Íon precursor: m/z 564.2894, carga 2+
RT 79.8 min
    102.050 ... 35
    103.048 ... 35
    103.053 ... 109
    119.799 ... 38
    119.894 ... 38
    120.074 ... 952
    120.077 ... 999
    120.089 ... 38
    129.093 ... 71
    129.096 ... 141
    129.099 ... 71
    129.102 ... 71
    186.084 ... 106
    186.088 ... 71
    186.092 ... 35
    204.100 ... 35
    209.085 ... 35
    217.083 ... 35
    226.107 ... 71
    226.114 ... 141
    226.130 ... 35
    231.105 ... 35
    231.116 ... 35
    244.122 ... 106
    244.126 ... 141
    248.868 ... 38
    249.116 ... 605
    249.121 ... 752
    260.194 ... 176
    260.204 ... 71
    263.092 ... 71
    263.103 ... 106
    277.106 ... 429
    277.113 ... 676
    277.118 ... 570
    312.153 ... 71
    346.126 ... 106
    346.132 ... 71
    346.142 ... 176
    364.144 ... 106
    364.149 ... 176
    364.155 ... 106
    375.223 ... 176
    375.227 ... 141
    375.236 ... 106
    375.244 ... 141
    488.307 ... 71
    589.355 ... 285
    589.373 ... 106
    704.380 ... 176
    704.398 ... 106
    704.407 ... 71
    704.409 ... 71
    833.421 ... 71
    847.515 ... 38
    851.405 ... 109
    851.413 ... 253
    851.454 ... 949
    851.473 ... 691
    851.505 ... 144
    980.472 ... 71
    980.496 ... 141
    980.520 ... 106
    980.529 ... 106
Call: FEFDTIDKL [99%]
Formula: C53H78N10O17
Calculated monoisotopic mass: 1126.5546 Da
Mass error: +8.5 ppm
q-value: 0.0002
Protein: Ribulose bisphosphate carboxylase large chain (rbcL, P00877)
Order taken from the database: K8-L9
Fragment matches: a2 249.121, y2 260.194, b2 277.118, int FDT-H2O 346.142, int FDT 364.149, y3 375.223, y4 488.307, y5 589.355, y6 704.380, y7 851.454, y8 980.496

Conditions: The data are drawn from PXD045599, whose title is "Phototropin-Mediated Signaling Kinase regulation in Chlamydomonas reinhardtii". The sample under study is from Chlamydomonas reinhardtii. The proteins had been digested by trypsin. Mass spectrometer used: TripleTOF 5600.